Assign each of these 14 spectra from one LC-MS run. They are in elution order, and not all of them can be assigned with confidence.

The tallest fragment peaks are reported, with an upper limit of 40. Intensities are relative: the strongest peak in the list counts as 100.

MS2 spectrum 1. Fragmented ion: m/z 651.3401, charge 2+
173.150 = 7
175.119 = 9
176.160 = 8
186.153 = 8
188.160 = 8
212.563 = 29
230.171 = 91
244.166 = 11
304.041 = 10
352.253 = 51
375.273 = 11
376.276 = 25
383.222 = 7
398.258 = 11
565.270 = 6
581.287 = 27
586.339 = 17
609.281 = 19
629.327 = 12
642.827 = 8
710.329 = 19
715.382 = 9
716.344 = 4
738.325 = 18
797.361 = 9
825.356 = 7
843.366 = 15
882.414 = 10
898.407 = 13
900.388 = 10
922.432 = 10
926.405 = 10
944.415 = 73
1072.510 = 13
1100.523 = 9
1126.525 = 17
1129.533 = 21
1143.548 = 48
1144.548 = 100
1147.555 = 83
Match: [TMT6plex]-GGNEESTK[TMT6plex] and a sodium ion in place of a proton (+21.982 Da), position not fixed by the fragments
Estimated probability: 0.40
Not ruled out: anything else (prob. 0.60)
Neutral mass: 1300.666 Da
Marked peaks:
173.150 = 7 <?>
175.119 = 9 <?>
176.160 = 8 <?>
186.153 = 8 <?>
188.160 = 8 <?>
212.563 = 29 <?>
230.171 = 91 <whole tag>
244.166 = 11 <?>
304.041 = 10 <?>
352.253 = 51 <?>
375.273 = 11 <?>
376.276 = 25 <y(1)>
383.222 = 7 <?>
398.258 = 11 <?>
565.270 = 6 <?>
581.287 = 27 <a(4)>
586.339 = 17 <?>
609.281 = 19 <b(4)>
629.327 = 12 <?>
642.827 = 8 <p-NH3²⁺>
710.329 = 19 <a(5)>
715.382 = 9 <?>
716.344 = 4 <?>
738.325 = 18 <b(5)>
797.361 = 9 <a(6)>
825.356 = 7 <b(6)>
843.366 = 15 <?>
882.414 = 10 <?>
898.407 = 13 <a(7)>
900.388 = 10 <?>
922.432 = 10 <?>
926.405 = 10 <b(7)>
944.415 = 73 <?>
1072.510 = 13 <?>
1100.523 = 9 <?>
1126.525 = 17 <?>
1129.533 = 21 <?>
1143.548 = 48 <?>
1144.548 = 100 <?>
1147.555 = 83 <?>

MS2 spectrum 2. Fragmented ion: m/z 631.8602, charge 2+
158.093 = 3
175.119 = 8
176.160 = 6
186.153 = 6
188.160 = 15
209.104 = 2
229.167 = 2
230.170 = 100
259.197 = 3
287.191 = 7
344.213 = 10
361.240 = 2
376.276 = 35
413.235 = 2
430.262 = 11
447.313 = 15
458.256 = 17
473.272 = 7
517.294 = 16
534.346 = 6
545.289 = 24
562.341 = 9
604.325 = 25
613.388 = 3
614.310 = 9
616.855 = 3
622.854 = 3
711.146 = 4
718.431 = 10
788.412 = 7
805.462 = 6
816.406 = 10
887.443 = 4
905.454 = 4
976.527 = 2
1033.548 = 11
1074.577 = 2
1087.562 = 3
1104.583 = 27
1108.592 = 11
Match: [TMT6plex]-GGNSSPSAK[TMT6plex]
Estimated probability: 0.99
Elemental formula: C47[13C]8H93N13[15N]2O18
Error: +2.1 ppm
Cleavages seen: 7 of 8
Neutral mass: 1261.706 Da
Marked peaks:
158.093 = 3 <?>
175.119 = 8 <?>
176.160 = 6 <?>
186.153 = 6 <?>
188.160 = 15 <?>
209.104 = 2 <?>
229.167 = 2 <?>
230.170 = 100 <whole tag>
259.197 = 3 <a(1)>
287.191 = 7 <b(1)>
344.213 = 10 <b(2)>
361.240 = 2 <?>
376.276 = 35 <y(1)>
413.235 = 2 <?>
430.262 = 11 <a(3)>
447.313 = 15 <y(2)>
458.256 = 17 <b(3)>
473.272 = 7 <?>
517.294 = 16 <a(4)>
534.346 = 6 <y(3)>
545.289 = 24 <b(4)>
562.341 = 9 <?>
604.325 = 25 <?>
613.388 = 3 <y(4)-H2O>
614.310 = 9 <b(5)-H2O>
616.855 = 3 <?>
622.854 = 3 <p-H2O²⁺>
711.146 = 4 <?>
718.431 = 10 <y(5)>
788.412 = 7 <a(7)>
805.462 = 6 <y(6)>
816.406 = 10 <b(7)>
887.443 = 4 <b(8)>
905.454 = 4 <?>
976.527 = 2 <y(8)>
1033.548 = 11 <?>
1074.577 = 2 <?>
1087.562 = 3 <?>
1104.583 = 27 <?>
1108.592 = 11 <?>

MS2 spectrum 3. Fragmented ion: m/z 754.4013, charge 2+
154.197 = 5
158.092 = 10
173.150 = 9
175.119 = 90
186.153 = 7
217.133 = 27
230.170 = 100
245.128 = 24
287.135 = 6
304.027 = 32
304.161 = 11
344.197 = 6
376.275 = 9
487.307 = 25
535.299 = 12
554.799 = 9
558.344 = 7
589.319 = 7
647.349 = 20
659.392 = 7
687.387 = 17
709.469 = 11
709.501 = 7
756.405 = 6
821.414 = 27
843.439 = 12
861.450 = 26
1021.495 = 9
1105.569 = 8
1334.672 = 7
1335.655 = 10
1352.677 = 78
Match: [TMT6plex]-KEAESSPFVER
Estimated probability: 0.65
Not ruled out: K[TMT6plex]EAESSPFVER (prob. 0.30)
The site of the modification is ambiguous.
Protein's organism: Mus musculus
Neutral mass: 1506.788 Da
Marked peaks (first sequence):
154.197 = 5 <?>
158.092 = 10 <y(1)-NH3>
173.150 = 9 <?>
175.119 = 90 <y(1)>
186.153 = 7 <?>
217.133 = 27 <internal PF-CO>
230.170 = 100 <whole tag>
245.128 = 24 <internal PF>
287.135 = 6 <y(2)-NH3>
304.027 = 32 <?>
304.161 = 11 <y(2)>
344.197 = 6 <internal PFV>
376.275 = 9 <?>
487.307 = 25 <b(2)>
535.299 = 12 <?>
554.799 = 9 <?>
558.344 = 7 <b(3)>
589.319 = 7 <?>
647.349 = 20 <y(5)>
659.392 = 7 <a(4)>
687.387 = 17 <b(4)>
709.469 = 11 <?>
709.501 = 7 <?>
756.405 = 6 <b(5)-H2O>
821.414 = 27 <y(7)>
843.439 = 12 <b(6)-H2O>
861.450 = 26 <b(6)>
1021.495 = 9 <y(9)>
1105.569 = 8 <b(8)>
1334.672 = 7 <?>
1335.655 = 10 <?>
1352.677 = 78 <?>

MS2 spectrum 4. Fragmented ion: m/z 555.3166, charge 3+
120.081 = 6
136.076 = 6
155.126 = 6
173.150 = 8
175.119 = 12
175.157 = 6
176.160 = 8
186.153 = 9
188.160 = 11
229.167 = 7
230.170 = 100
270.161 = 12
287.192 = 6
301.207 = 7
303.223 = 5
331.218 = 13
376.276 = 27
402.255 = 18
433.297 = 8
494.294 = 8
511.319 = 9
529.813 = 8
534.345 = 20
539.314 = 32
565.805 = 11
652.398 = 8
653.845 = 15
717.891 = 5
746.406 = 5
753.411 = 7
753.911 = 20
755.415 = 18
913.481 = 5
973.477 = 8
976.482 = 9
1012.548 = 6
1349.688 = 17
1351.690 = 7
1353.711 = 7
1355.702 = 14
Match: [TMT6plex]-TAHIVLEDGTK[TMT6plex] + a sodium ion in place of a proton (+21.982 Da) (site open)
Estimated probability: 0.90
Protein's organism: Mus musculus
Neutral mass: 1662.928 Da
Marked peaks:
120.081 = 6 <?>
136.076 = 6 <?>
155.126 = 6 <?>
173.150 = 8 <?>
175.119 = 12 <?>
175.157 = 6 <?>
176.160 = 8 <?>
186.153 = 9 <?>
188.160 = 11 <?>
229.167 = 7 <?>
230.170 = 100 <whole tag>
270.161 = 12 <b(3)²⁺>
287.192 = 6 <?>
301.207 = 7 <?>
303.223 = 5 <a(1)>
331.218 = 13 <b(1)>
376.276 = 27 <y(1)>
402.255 = 18 <b(2)>
433.297 = 8 <?>
494.294 = 8 <?>
511.319 = 9 <a(3)>
529.813 = 8 <?>
534.345 = 20 <y(3)>
539.314 = 32 <b(3)>
565.805 = 11 <b(8)²⁺>
652.398 = 8 <b(4)>
653.845 = 15 <?>
717.891 = 5 <?>
746.406 = 5 <?>
753.411 = 7 <?>
753.911 = 20 <?>
755.415 = 18 <?>
913.481 = 5 <y(6)>
973.477 = 8 <?>
976.482 = 9 <?>
1012.548 = 6 <y(7)>
1349.688 = 17 <?>
1351.690 = 7 <?>
1353.711 = 7 <?>
1355.702 = 14 <?>

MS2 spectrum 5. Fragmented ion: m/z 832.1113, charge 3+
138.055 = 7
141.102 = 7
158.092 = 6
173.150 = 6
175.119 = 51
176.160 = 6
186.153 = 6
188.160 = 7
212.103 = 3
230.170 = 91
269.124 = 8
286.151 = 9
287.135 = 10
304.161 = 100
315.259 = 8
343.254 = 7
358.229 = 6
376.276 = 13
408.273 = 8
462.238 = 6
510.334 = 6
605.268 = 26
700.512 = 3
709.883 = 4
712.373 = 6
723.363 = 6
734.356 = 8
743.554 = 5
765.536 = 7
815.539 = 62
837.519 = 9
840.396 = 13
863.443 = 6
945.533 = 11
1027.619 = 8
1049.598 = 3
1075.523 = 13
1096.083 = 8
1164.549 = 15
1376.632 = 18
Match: [TMT6plex]-IK[TMT6plex]DPDAAK[TMT6plex]PEDWDER, carrying a sodium ion in place of a proton (+21.982 Da) at an undetermined site
Estimated probability: 0.90
Protein's organism: Mus musculus
Neutral mass: 2493.312 Da
Marked peaks:
138.055 = 7 <?>
141.102 = 7 <?>
158.092 = 6 <y(1)-NH3>
173.150 = 6 <?>
175.119 = 51 <y(1)>
176.160 = 6 <?>
186.153 = 6 <?>
188.160 = 7 <?>
212.103 = 3 <?>
230.170 = 91 <whole tag>
269.124 = 8 <?>
286.151 = 9 <y(2)-H2O>
287.135 = 10 <y(2)-NH3>
304.161 = 100 <y(2)>
315.259 = 8 <a(1)>
343.254 = 7 <b(1)>
358.229 = 6 <?>
376.276 = 13 <?>
408.273 = 8 <b(3)²⁺>
462.238 = 6 <?>
510.334 = 6 <?>
605.268 = 26 <y(4)>
700.512 = 3 <b(2)>
709.883 = 4 <?>
712.373 = 6 <?>
723.363 = 6 <y(10)²⁺>
734.356 = 8 <?>
743.554 = 5 <?>
765.536 = 7 <?>
815.539 = 62 <b(3)>
837.519 = 9 <?>
840.396 = 13 <y(12)²⁺>
863.443 = 6 <?>
945.533 = 11 <b(11)²⁺>
1027.619 = 8 <?>
1049.598 = 3 <b(5)>
1075.523 = 13 <?>
1096.083 = 8 <b(13)²⁺>
1164.549 = 15 <?>
1376.632 = 18 <?>

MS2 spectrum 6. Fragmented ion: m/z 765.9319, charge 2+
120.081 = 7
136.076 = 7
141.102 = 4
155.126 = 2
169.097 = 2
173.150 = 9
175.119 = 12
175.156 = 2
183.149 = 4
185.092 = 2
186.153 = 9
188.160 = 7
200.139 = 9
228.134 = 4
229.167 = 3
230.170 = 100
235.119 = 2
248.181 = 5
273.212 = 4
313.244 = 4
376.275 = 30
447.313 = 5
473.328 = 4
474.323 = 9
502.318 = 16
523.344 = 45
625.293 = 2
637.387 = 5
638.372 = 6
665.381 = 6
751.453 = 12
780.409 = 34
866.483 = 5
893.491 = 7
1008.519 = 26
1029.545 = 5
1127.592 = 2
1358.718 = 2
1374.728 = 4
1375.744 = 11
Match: SGK[TMT6plex]YDLDFK[TMT6plex]
Estimated probability: 0.99
Elemental formula: C65[13C]8H113N13[15N]2O20
Error: -0.2 ppm
Cleavages seen: 6 of 8
Protein's organism: Mus musculus
Neutral mass: 1529.849 Da
Marked peaks:
120.081 = 7 <F immonium>
136.076 = 7 <Y immonium>
141.102 = 4 <?>
155.126 = 2 <?>
169.097 = 2 <?>
173.150 = 9 <?>
175.119 = 12 <?>
175.156 = 2 <?>
183.149 = 4 <?>
185.092 = 2 <?>
186.153 = 9 <?>
188.160 = 7 <?>
200.139 = 9 <?>
228.134 = 4 <?>
229.167 = 3 <?>
230.170 = 100 <whole tag>
235.119 = 2 <?>
248.181 = 5 <?>
273.212 = 4 <?>
313.244 = 4 <?>
376.275 = 30 <y(1)>
447.313 = 5 <?>
473.328 = 4 <?>
474.323 = 9 <a(3)>
502.318 = 16 <b(3)>
523.344 = 45 <y(2)>
625.293 = 2 <?>
637.387 = 5 <a(4)>
638.372 = 6 <y(3)>
665.381 = 6 <b(4)>
751.453 = 12 <y(4)>
780.409 = 34 <b(5)>
866.483 = 5 <y(5)>
893.491 = 7 <b(6)>
1008.519 = 26 <b(7)>
1029.545 = 5 <y(6)>
1127.592 = 2 <?>
1358.718 = 2 <?>
1374.728 = 4 <?>
1375.744 = 11 <?>

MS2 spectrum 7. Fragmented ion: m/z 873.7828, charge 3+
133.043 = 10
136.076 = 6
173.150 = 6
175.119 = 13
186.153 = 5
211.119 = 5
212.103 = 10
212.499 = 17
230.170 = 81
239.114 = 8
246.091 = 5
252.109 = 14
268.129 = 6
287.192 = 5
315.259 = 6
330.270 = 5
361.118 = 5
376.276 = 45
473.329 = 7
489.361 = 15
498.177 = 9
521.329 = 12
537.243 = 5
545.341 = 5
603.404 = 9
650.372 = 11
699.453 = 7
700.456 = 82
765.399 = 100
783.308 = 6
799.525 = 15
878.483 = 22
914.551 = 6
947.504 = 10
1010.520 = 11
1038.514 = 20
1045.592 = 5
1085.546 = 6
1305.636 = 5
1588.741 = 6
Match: K[TMT6plex]YEDIC[Carbamidomethyl]PSTHNMDVPNIK[TMT6plex]
Estimated probability: 0.90
Not ruled out: [TMT6plex]-KYEDIC[Carbamidomethyl]PSTHNMDVPNIK[TMT6plex] (prob. 0.05)
The site of the modification is ambiguous.
Elemental formula: C108[13C]8H185N27[15N]2O35S2
Error: +1.0 ppm
Cleavages seen: 12 of 17
Neutral mass: 2618.327 Da
Marked peaks (first sequence):
133.043 = 10 <C(cam) immonium>
136.076 = 6 <Y immonium>
173.150 = 6 <?>
175.119 = 13 <?>
186.153 = 5 <?>
211.119 = 5 <internal TH-CO>
212.103 = 10 <internal PN>
212.499 = 17 <?>
230.170 = 81 <whole tag>
239.114 = 8 <internal TH>
246.091 = 5 <internal NM>
252.109 = 14 <internal HN>
268.129 = 6 <?>
287.192 = 5 <?>
315.259 = 6 <?>
330.270 = 5 <a(1)>
361.118 = 5 <internal NMD>
376.276 = 45 <y(1)>
473.329 = 7 <?>
489.361 = 15 <y(2)>
498.177 = 9 <internal HNMD>
521.329 = 12 <b(2)>
537.243 = 5 <internal PSTHN>
545.341 = 5 <?>
603.404 = 9 <y(3)>
650.372 = 11 <b(3)>
699.453 = 7 <?>
700.456 = 82 <y(4)>
765.399 = 100 <b(4)>
783.308 = 6 <?>
799.525 = 15 <y(5)>
878.483 = 22 <b(5)>
914.551 = 6 <y(6)>
947.504 = 10 <?>
1010.520 = 11 <a(6)>
1038.514 = 20 <b(6)>
1045.592 = 5 <y(7)>
1085.546 = 6 <?>
1305.636 = 5 <b(9)-H2O>
1588.741 = 6 <?>

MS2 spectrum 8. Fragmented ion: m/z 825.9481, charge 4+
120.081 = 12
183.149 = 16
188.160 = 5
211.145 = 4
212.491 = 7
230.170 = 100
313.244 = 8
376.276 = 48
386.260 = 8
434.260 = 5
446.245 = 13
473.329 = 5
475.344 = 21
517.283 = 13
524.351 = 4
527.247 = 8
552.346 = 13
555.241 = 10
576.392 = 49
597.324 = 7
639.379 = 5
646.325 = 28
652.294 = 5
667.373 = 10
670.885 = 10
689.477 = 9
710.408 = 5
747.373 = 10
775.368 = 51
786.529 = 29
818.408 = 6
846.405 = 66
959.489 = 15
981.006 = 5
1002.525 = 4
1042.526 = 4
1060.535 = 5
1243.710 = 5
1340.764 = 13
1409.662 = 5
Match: [TMT6plex]-SEAEEAITSFN[Deamidated]GHK[TMT6plex]PPGSSEPITVK[TMT6plex]
Estimated probability: 0.90
Elemental formula: C137[13C]12H237N32[15N]3O48
Error: +4.2 ppm
Cleavages seen: 15 of 24
Protein's organism: Mus musculus
Neutral mass: 3299.763 Da
Marked peaks:
120.081 = 12 <F immonium>
183.149 = 16 <internal PI-CO>
188.160 = 5 <?>
211.145 = 4 <internal PI>
212.491 = 7 <?>
230.170 = 100 <whole tag>
313.244 = 8 <?>
376.276 = 48 <y(1)>
386.260 = 8 <?>
434.260 = 5 <?>
446.245 = 13 <b(2)>
473.329 = 5 <?>
475.344 = 21 <y(2)>
517.283 = 13 <b(3)>
524.351 = 4 <?>
527.247 = 8 <?>
552.346 = 13 <internal GHK[TMT6plex]>
555.241 = 10 <internal PPGSSE>
576.392 = 49 <y(3)>
597.324 = 7 <?>
639.379 = 5 <?>
646.325 = 28 <b(4)>
652.294 = 5 <?>
667.373 = 10 <internal N[Deamidated]GHK[TMT6plex]>
670.885 = 10 <y(11)²⁺>
689.477 = 9 <y(4)>
710.408 = 5 <?>
747.373 = 10 <a(5)>
775.368 = 51 <b(5)>
786.529 = 29 <y(5)>
818.408 = 6 <a(6)>
846.405 = 66 <b(6)>
959.489 = 15 <b(7)>
981.006 = 5 <b(14)²⁺>
1002.525 = 4 <?>
1042.526 = 4 <b(8)-H2O>
1060.535 = 5 <b(8)>
1243.710 = 5 <y(10)>
1340.764 = 13 <y(11)>
1409.662 = 5 <b(11)>

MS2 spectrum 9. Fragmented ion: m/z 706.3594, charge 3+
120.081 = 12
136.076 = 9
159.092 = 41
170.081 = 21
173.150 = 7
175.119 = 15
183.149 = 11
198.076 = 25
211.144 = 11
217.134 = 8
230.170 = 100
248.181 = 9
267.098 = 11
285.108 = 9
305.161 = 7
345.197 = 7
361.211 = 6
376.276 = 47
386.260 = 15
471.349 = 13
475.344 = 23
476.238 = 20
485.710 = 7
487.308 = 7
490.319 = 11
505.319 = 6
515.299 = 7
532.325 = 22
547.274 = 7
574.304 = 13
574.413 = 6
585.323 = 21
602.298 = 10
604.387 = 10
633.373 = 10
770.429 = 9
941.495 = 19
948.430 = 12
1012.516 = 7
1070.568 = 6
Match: [TMT6plex]-MDATANDVPSPYEVK[TMT6plex] with a sodium ion in place of a proton (+21.982 Da) (unlocalised)
Estimated probability: 0.90
Protein's organism: Mus musculus
Neutral mass: 2116.056 Da
Marked peaks:
120.081 = 12 <?>
136.076 = 9 <Y immonium>
159.092 = 41 <?>
170.081 = 21 <?>
173.150 = 7 <?>
175.119 = 15 <?>
183.149 = 11 <?>
198.076 = 25 <?>
211.144 = 11 <?>
217.134 = 8 <?>
230.170 = 100 <whole tag>
248.181 = 9 <?>
267.098 = 11 <?>
285.108 = 9 <?>
305.161 = 7 <?>
345.197 = 7 <?>
361.211 = 6 <b(1)>
376.276 = 47 <y(1)>
386.260 = 15 <?>
471.349 = 13 <?>
475.344 = 23 <y(2)>
476.238 = 20 <b(2)>
485.710 = 7 <?>
487.308 = 7 <?>
490.319 = 11 <?>
505.319 = 6 <?>
515.299 = 7 <?>
532.325 = 22 <?>
547.274 = 7 <b(3)>
574.304 = 13 <?>
574.413 = 6 <?>
585.323 = 21 <y(8)²⁺>
602.298 = 10 <?>
604.387 = 10 <?>
633.373 = 10 <?>
770.429 = 9 <?>
941.495 = 19 <?>
948.430 = 12 <b(7)>
1012.516 = 7 <?>
1070.568 = 6 <y(7)>

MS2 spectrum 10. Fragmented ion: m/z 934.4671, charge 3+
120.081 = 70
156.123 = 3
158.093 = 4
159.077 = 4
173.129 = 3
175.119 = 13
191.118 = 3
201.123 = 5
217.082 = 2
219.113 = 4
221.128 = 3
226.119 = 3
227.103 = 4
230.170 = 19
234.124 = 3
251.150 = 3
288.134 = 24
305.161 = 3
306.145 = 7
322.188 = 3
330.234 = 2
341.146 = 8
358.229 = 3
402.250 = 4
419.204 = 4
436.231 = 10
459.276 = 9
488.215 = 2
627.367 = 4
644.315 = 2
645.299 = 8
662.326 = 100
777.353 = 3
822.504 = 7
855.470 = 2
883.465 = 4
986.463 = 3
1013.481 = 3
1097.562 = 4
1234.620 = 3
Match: GTFASLSELHC[Carbamidomethyl]DK[TMT6plex]LHVDPENFR
Estimated probability: 0.90
Elemental formula: C120[13C]4H190N33[15N]O38S
Error: -0.4 ppm
Cleavages seen: 8 of 21
Neutral mass: 2800.379 Da
Marked peaks:
120.081 = 70 <F immonium>
156.123 = 3 <?>
158.093 = 4 <y(1)-NH3>
159.077 = 4 <b(2)>
173.129 = 3 <internal SL-CO>
175.119 = 13 <y(1)>
191.118 = 3 <internal FA-CO>
201.123 = 5 <internal SL>
217.082 = 2 <internal SE>
219.113 = 4 <internal FA>
221.128 = 3 <?>
226.119 = 3 <?>
227.103 = 4 <internal PE>
230.170 = 19 <whole tag>
234.124 = 3 <?>
251.150 = 3 <internal LH>
288.134 = 24 <b(3)-H2O>
305.161 = 3 <y(2)-NH3>
306.145 = 7 <b(3)>
322.188 = 3 <y(2)>
330.234 = 2 <?>
341.146 = 8 <internal PEN>
358.229 = 3 <?>
402.250 = 4 <?>
419.204 = 4 <y(3)-NH3>
436.231 = 10 <y(3)>
459.276 = 9 <?>
488.215 = 2 <internal PENF>
627.367 = 4 <?>
644.315 = 2 <y(5)-H2O>
645.299 = 8 <y(5)-NH3>
662.326 = 100 <y(5)>
777.353 = 3 <y(6)>
822.504 = 7 <?>
855.470 = 2 <?>
883.465 = 4 <?>
986.463 = 3 <?>
1013.481 = 3 <y(8)>
1097.562 = 4 <?>
1234.620 = 3 <?>

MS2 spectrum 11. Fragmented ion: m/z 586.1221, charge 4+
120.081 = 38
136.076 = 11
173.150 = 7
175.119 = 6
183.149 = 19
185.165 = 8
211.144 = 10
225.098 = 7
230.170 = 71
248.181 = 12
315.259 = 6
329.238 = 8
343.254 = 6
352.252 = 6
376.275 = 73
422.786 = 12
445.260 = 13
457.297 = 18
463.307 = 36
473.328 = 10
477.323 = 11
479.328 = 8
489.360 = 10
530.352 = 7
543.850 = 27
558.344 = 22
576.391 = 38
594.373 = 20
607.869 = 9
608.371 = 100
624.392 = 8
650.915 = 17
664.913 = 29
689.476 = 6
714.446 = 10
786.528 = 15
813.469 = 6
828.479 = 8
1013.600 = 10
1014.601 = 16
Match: [TMT6plex]-KK[TMT6plex]ELEEIVQPIISK[TMT6plex]
Estimated probability: 0.65
Not ruled out: K[TMT6plex]K[TMT6plex]ELEEIVQPIISK[TMT6plex] (prob. 0.35)
The site of the modification is ambiguous.
Protein's organism: Mus musculus
Neutral mass: 2340.459 Da
Marked peaks (first sequence):
120.081 = 38 <?>
136.076 = 11 <?>
173.150 = 7 <?>
175.119 = 6 <?>
183.149 = 19 <internal PI-CO>
185.165 = 8 <?>
211.144 = 10 <internal PI>
225.098 = 7 <?>
230.170 = 71 <whole tag>
248.181 = 12 <?>
315.259 = 6 <?>
329.238 = 8 <?>
343.254 = 6 <?>
352.252 = 6 <?>
376.275 = 73 <y(1)>
422.786 = 12 <b(3)²⁺>
445.260 = 13 <?>
457.297 = 18 <?>
463.307 = 36 <y(2)>
473.328 = 10 <?>
477.323 = 11 <?>
479.328 = 8 <b(4)²⁺>
489.360 = 10 <?>
530.352 = 7 <?>
543.850 = 27 <b(5)²⁺>
558.344 = 22 <?>
576.391 = 38 <y(3)>
594.373 = 20 <?>
607.869 = 9 <?>
608.371 = 100 <b(6)²⁺>
624.392 = 8 <?>
650.915 = 17 <?>
664.913 = 29 <b(7)²⁺>
689.476 = 6 <y(4)>
714.446 = 10 <b(8)²⁺>
786.528 = 15 <y(5)>
813.469 = 6 <?>
828.479 = 8 <?>
1013.600 = 10 <?>
1014.601 = 16 <?>

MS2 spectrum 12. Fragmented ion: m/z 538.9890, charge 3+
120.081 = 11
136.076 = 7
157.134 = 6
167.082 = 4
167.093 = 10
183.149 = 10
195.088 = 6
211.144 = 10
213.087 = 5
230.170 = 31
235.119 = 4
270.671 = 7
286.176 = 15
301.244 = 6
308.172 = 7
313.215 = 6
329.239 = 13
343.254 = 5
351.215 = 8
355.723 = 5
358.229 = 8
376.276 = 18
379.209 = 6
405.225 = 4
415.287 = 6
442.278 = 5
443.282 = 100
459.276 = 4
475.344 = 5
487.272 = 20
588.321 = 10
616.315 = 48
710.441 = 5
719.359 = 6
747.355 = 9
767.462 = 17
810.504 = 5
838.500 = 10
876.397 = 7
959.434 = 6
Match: [TMT6plex]-VNPLGGAIALGHPLG
Estimated probability: 0.90
Elemental formula: C71[13C]4H124N19[15N]O19
Error: -0.3 ppm
Cleavages seen: 6 of 14
Neutral mass: 1613.945 Da
Marked peaks:
120.081 = 11 <?>
136.076 = 7 <?>
157.134 = 6 <?>
167.082 = 4 <?>
167.093 = 10 <?>
183.149 = 10 <?>
195.088 = 6 <?>
211.144 = 10 <?>
213.087 = 5 <?>
230.170 = 31 <whole tag>
235.119 = 4 <?>
270.671 = 7 <?>
286.176 = 15 <y(3)>
301.244 = 6 <a(1)>
308.172 = 7 <internal LGH>
313.215 = 6 <?>
329.239 = 13 <b(1)>
343.254 = 5 <?>
351.215 = 8 <?>
355.723 = 5 <?>
358.229 = 8 <?>
376.276 = 18 <?>
379.209 = 6 <internal ALGH>
405.225 = 4 <y(4)-H2O>
415.287 = 6 <a(2)>
442.278 = 5 <?>
443.282 = 100 <b(2)>
459.276 = 4 <?>
475.344 = 5 <?>
487.272 = 20 <?>
588.321 = 10 <?>
616.315 = 48 <?>
710.441 = 5 <b(5)>
719.359 = 6 <?>
747.355 = 9 <?>
767.462 = 17 <b(6)>
810.504 = 5 <a(7)>
838.500 = 10 <b(7)>
876.397 = 7 <?>
959.434 = 6 <?>

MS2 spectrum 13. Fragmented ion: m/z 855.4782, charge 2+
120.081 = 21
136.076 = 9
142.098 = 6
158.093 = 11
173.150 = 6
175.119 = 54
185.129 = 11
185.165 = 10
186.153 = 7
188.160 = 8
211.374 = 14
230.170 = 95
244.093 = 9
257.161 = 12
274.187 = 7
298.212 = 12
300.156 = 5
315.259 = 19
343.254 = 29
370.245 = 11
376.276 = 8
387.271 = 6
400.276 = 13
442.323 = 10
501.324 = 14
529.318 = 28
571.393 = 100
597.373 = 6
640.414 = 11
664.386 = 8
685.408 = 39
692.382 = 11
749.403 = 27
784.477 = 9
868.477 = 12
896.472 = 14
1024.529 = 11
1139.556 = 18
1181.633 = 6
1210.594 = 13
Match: [TMT6plex]-LGEYGFQN[Deamidated]AILVR
Estimated probability: 0.70
Not ruled out: [TMT6plex]-LGEYGFQN[Deamidated]ALIVR (prob. 0.30)
Mass alone cannot separate the I and L versions.
Neutral mass: 1708.942 Da
Marked peaks (first sequence):
120.081 = 21 <F immonium>
136.076 = 9 <Y immonium>
142.098 = 6 <?>
158.093 = 11 <y(1)-NH3>
173.150 = 6 <?>
175.119 = 54 <y(1)>
185.129 = 11 <internal AI>
185.165 = 10 <?>
186.153 = 7 <?>
188.160 = 8 <?>
211.374 = 14 <?>
230.170 = 95 <whole tag>
244.093 = 9 <internal QN[Deamidated]>
257.161 = 12 <y(2)-NH3>
274.187 = 7 <y(2)>
298.212 = 12 <internal AIL>
300.156 = 5 <internal N[Deamidated]AI>
315.259 = 19 <a(1)>
343.254 = 29 <b(1)>
370.245 = 11 <y(3)-NH3>
376.276 = 8 <?>
387.271 = 6 <y(3)>
400.276 = 13 <b(2)>
442.323 = 10 <?>
501.324 = 14 <a(3)>
529.318 = 28 <b(3)>
571.393 = 100 <y(5)>
597.373 = 6 <?>
640.414 = 11 <?>
664.386 = 8 <a(4)>
685.408 = 39 <?>
692.382 = 11 <b(4)>
749.403 = 27 <b(5)>
784.477 = 9 <?>
868.477 = 12 <a(6)>
896.472 = 14 <b(6)>
1024.529 = 11 <b(7)>
1139.556 = 18 <b(8)>
1181.633 = 6 <y(10)>
1210.594 = 13 <b(9)>

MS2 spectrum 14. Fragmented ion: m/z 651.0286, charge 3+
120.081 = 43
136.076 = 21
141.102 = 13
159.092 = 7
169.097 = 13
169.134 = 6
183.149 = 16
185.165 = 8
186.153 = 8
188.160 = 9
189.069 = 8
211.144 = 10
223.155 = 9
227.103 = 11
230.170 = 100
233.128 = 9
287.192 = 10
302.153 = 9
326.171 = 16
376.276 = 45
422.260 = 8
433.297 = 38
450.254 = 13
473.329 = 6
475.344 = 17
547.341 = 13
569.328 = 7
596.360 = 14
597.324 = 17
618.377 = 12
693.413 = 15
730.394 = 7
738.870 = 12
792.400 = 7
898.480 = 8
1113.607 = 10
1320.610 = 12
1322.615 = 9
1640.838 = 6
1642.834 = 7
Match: [TMT6plex]-GYFIQPTVFGDVK[TMT6plex] with a sodium ion in place of a proton (+21.982 Da) (unlocalised)
Estimated probability: 0.90
Protein's organism: Mus musculus
Neutral mass: 1950.064 Da
Marked peaks:
120.081 = 43 <F immonium>
136.076 = 21 <Y immonium>
141.102 = 13 <?>
159.092 = 7 <?>
169.097 = 13 <?>
169.134 = 6 <?>
183.149 = 16 <?>
185.165 = 8 <?>
186.153 = 8 <?>
188.160 = 9 <?>
189.069 = 8 <?>
211.144 = 10 <?>
223.155 = 9 <?>
227.103 = 11 <?>
230.170 = 100 <whole tag>
233.128 = 9 <?>
287.192 = 10 <b(1)>
302.153 = 9 <?>
326.171 = 16 <?>
376.276 = 45 <y(1)>
422.260 = 8 <a(2)>
433.297 = 38 <?>
450.254 = 13 <b(2)>
473.329 = 6 <?>
475.344 = 17 <y(2)>
547.341 = 13 <?>
569.328 = 7 <a(3)>
596.360 = 14 <?>
597.324 = 17 <b(3)>
618.377 = 12 <?>
693.413 = 15 <?>
730.394 = 7 <?>
738.870 = 12 <?>
792.400 = 7 <?>
898.480 = 8 <y(6)-NH3>
1113.607 = 10 <y(8)>
1320.610 = 12 <?>
1322.615 = 9 <?>
1640.838 = 6 <?>
1642.834 = 7 <?>

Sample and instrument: Origin (species): Mus musculus. Sample details: material: liver. The enzyme used for digestion was trypsin. Measurements were performed with Q Exactive HF as the instrument.